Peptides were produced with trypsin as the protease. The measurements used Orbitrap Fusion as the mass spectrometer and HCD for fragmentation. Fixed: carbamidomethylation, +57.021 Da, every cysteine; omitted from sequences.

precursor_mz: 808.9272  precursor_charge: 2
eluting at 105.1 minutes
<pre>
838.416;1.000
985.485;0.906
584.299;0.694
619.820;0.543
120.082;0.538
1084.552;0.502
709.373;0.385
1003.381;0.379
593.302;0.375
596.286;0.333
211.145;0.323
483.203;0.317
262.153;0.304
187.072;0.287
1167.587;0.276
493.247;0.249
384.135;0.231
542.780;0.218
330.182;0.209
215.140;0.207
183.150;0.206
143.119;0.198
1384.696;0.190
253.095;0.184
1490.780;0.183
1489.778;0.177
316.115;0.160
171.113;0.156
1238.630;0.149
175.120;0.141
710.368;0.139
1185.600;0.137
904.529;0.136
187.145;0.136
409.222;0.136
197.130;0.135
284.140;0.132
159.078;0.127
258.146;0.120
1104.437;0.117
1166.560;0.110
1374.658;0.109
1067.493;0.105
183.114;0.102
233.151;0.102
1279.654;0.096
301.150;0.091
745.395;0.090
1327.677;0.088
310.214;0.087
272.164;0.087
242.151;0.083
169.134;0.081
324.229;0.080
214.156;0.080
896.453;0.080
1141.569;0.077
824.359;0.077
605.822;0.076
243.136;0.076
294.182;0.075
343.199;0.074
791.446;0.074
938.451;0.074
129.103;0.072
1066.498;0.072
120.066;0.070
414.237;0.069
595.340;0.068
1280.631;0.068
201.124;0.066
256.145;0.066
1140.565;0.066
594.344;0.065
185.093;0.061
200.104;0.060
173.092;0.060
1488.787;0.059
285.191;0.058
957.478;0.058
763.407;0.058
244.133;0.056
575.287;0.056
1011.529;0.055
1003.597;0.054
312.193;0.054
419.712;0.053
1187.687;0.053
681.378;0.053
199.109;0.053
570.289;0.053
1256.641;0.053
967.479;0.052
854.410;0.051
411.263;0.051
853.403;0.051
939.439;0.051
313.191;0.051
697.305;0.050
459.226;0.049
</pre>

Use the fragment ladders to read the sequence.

The precursor ion (m/z 808.9272, charge 2+) has a neutral mass of 1615.840 Da.

From the N-terminus, the b series, with one proton (1.007) as its origin:
b2 253.095: +252.088 = a gap, perhaps D + H
b3 384.135: +131.040 = M
b4 483.203: +99.068 = V
b5 596.286: +113.083 = L/I
b6 709.373: +113.087 = L/I
b7 838.416: +129.043 = E
b8 985.485: +147.069 = F
b9 1084.552: +99.067 = V
b10 1185.600: +101.048 = T
b11 1256.641: +71.041 = A
b12 1327.677: +71.036 = A
b13 1384.696: +57.019 = G
From the last b ion to the whole peptide (MH+, less water): 214.14 = a gap, perhaps L/I + T

So far the sequence reads [252.088]MVLLEFVTAAG[214.14], with masses in place of the unread parts. I and L are not distinguished.

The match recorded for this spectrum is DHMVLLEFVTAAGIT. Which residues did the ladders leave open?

252.088 Da is DH, whose residues add up to 252.086.
214.14 Da is IT, whose residues add up to 214.132.
The whole peptide comes to 1615.828 Da, against 1615.840 measured.

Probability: 99%
Ions assigned: y1 120.066 | immonium F 120.082 | int. GI-CO 143.119 | int. GI 171.113 | int. TA 173.092 | int. VT-H2O 183.114 | int. AAG 200.104 | int. VT 201.124 | y2-H2O 215.140 | y2 233.151 | int. AGI 242.151 | int. LE 243.136 | b2 253.095 | y3-H2O 272.164 | int. TAAG 301.150 | y4-H2O 343.199 | b3 384.135 | y5-H2O 414.237 | b7++ 419.712 | b4 483.203 | b8++ 493.247 | b9++ 542.780 | b10-H2O++ 584.299 | b10++ 593.302 | b5 596.286 | b11-H2O++ 619.820 | a6 681.378 | b6 709.373 | b7 838.416 | b8-H2O 967.479 | b8 985.485 | b9 1084.552 | b10-H2O 1167.587 | b10 1185.600 | b11-H2O 1238.630 | b11 1256.641 | b12 1327.677 | b13 1384.696